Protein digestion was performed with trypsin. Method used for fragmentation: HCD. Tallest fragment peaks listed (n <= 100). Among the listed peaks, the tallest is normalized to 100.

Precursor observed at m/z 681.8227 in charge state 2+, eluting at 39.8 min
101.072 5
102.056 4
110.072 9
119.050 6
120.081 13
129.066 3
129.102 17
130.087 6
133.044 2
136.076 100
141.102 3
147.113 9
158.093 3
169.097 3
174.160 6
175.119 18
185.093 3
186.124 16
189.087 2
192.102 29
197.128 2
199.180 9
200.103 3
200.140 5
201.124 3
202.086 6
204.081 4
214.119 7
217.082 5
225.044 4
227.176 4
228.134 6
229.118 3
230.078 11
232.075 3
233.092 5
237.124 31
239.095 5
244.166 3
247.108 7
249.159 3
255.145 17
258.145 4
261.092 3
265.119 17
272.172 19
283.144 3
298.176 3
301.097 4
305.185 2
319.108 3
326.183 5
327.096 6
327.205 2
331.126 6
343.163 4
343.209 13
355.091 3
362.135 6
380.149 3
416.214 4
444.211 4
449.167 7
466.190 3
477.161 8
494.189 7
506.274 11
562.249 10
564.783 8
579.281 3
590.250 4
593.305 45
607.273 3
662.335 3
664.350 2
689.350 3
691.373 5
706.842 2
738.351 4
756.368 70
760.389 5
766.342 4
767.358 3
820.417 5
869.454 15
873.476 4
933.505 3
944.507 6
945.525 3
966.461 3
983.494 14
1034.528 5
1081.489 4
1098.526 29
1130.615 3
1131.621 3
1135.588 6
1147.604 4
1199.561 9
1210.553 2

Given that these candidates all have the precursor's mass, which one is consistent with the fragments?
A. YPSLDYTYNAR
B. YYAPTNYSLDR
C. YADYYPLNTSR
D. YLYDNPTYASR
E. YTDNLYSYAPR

Result: E, YTDNLYSYAPR.

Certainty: high
Ion assignments: imm. Y (136.076) | AP-CO internal (141.102) | y1-NH3+ (158.093) | AP internal (169.097) | y1+ (175.119) | TD-CO internal (189.087) | NL-CO internal (200.140) | TD internal (217.082) | NL internal (228.134) | DN internal (230.078) | a2+ (237.124) | b2-H2O+ (247.108) | y2-NH3+ (255.145) | b2+ (265.119) | y2+ (272.172) | y3-NH3+ (326.183) | TDN internal (331.126) | DNL internal (343.163) | y3+ (343.209) | b3-H2O+ (362.135) | b3+ (380.149) | TDNL internal (444.211) | b4-NH3+ (477.161) | b4+ (494.189) | y4+ (506.274) | a5+ (579.281) | b5-NH3+ (590.250) | y5+ (593.305) | b5+ (607.273) | y6+ (756.368) | y7+ (869.454) | y8-NH3+ (966.461) | y8+ (983.494) | y9-NH3+ (1081.489) | y9+ (1098.526) | y10+ (1199.561)